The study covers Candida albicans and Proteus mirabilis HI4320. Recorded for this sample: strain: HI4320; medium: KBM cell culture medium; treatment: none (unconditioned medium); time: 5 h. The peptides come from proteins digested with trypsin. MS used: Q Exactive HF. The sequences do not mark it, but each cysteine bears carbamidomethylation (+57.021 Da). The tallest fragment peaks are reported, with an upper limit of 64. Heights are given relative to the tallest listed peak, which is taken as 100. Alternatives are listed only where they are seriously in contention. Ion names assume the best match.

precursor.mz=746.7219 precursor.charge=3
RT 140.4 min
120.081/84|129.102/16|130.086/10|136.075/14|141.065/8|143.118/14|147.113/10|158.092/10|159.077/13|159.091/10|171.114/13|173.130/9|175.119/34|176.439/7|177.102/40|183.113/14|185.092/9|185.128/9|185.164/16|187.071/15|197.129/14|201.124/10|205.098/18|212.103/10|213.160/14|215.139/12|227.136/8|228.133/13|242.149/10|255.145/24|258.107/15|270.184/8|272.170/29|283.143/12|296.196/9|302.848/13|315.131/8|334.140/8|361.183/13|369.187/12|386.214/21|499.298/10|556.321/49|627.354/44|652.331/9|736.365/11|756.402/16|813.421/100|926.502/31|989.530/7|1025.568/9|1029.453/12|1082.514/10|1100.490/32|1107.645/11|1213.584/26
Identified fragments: imm(F) (120.081); int(GT-H2O) (141.065); int(LG-CO) (143.118); y1-NH3 (158.092); int(GT) (159.077); int(LG) (171.114); y1 (175.119); a2 (177.102); int(AI) (185.128); int(IV-CO) (185.164); int(DA) (187.071); b2 (205.098); int(NP) (212.103); int(IV) (213.160); int(IN) (228.133); int(AGI) (242.149); y2-NH3 (255.145); int(GEA) (258.107); y2 (272.170); int(GEAG) (315.131); b3 (334.140); y3-NH3 (369.187); y3 (386.214); y4 (499.298); y5 (556.321); y6 (627.354); y7 (756.402); y8 (813.421); y9 (926.502); y10 (1025.568); b10 (1029.453); b11 (1100.490); b12 (1213.584)
Top hit: GFELDATHGTAIVLGEAGINPR - very strong
Modified residues: none
Chemical formula: C98H156N28O32
Precursor error: -0.1 ppm
Cleavages seen: 14 of 21
Source protein: Carbamoyl phosphate synthase large chain (carB, B4F2U1)
Termini: one end was not made by the enzyme